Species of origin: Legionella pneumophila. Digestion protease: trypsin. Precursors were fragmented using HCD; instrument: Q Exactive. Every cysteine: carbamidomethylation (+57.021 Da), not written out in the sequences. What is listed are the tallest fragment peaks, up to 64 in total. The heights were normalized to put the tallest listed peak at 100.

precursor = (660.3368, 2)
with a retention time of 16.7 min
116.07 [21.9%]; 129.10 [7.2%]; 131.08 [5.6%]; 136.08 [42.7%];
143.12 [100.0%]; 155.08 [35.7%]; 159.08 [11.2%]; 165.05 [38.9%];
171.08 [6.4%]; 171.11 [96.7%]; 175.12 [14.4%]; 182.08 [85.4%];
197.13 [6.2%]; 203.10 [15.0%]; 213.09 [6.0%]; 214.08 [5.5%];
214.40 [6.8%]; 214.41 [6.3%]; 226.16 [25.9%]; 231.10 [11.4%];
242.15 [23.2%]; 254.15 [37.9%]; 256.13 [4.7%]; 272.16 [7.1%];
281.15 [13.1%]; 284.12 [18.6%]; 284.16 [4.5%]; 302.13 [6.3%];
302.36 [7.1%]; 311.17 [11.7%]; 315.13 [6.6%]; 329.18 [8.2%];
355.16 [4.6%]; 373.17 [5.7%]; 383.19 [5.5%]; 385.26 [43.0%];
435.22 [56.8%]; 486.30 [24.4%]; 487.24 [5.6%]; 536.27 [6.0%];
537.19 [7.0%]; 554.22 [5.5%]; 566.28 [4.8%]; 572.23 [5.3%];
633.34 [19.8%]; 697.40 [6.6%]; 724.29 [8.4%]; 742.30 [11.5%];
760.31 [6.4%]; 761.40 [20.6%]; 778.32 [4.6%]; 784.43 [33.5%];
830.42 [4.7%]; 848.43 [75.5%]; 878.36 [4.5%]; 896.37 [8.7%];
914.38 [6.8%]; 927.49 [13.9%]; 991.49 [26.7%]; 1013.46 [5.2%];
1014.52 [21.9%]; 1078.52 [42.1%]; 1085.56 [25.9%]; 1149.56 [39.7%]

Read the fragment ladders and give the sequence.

The precursor is at m/z 660.3368, its charge is 2+, and its neutral mass is 1318.659 Da.

y series read C-terminus first; origin at water plus a proton (19.018):
y1 175.12: +156.10 = R
y3 385.26: +210.14 = a gap that may be L/I + P (this step gives no order)
y4 486.30: +101.04 = T
y5 633.34: +147.04 = M(+15.99)
y6 761.40: +128.06 = Q
y7 848.43: +87.03 = S
y8 991.49: +143.06 = E(+14.02)
y9 1078.52: +87.03 = S
y10 1149.56: +71.04 = A
The last y ion falls 170.11 short of MH+, which corresponds to a gap that may be A + V, or G + L/I (this step gives no order)

Reading the b ions from the N-terminus, with a proton (1.007) as the start:
b2 171.11: +170.10 = a gap that may be A + V, or G + L/I (this step gives no order)
b3 242.15: +71.04 = A
b4 329.18: +87.03 = S

From these steps alone: {170.10}ASE[Methyl]SQM[Oxidation]T{210.14}R.

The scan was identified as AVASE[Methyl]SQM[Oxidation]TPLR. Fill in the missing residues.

AV weighs 170.106, for the gap of 170.10.
PL weighs 210.137, for the gap of 210.14.
Total: 1318.655 Da calculated, 1318.659 Da from the precursor.

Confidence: 90%
Peak annotations: 131.08 [AS-CO internal] | 143.12 [a2] | 159.08 [AS internal] | 171.11 [b2] | 175.12 [y1] | 203.10 [SE[Methyl]-CO internal] | 213.09 [SE[Methyl]-H2O internal] | 231.10 [SE[Methyl] internal] | 242.15 [b3] | 284.12 [ASE[Methyl]-H2O internal] | 302.13 [ASE[Methyl] internal] | 311.17 [b4-H2O] | 329.18 [b4] | 385.26 [y3] | 486.30 [y4] | 487.24 [y8-H2O++] | 566.28 [y10-H2O++] | 633.34 [y5] | 697.40 [y6-CH4SO] | 761.40 [y6] | 784.43 [y7-CH4SO] | 830.42 [y7-H2O] | 848.43 [y7] | 927.49 [y8-CH4SO] | 991.49 [y8] | 1014.52 [y9-CH4SO] | 1078.52 [y9] | 1085.56 [y10-CH4SO] | 1149.56 [y10]